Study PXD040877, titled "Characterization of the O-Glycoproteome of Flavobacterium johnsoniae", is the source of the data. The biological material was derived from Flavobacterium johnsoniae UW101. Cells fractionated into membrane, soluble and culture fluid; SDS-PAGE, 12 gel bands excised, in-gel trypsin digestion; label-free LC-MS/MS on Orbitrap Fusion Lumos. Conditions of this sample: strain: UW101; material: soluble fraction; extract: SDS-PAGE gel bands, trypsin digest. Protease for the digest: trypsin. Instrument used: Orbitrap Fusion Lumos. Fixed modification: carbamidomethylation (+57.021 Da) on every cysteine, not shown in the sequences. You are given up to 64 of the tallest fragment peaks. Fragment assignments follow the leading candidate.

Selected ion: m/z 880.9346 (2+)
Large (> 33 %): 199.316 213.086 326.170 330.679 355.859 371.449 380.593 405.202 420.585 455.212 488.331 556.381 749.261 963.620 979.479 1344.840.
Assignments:
- y8, 979.479
- b2 +[+26.0157]-EG, 213.086
- b3 +L, 326.170
- b4 +E, 455.212
Candidate sequences:
* [+26.0157]-EGLEVLDSPTEINYR 40%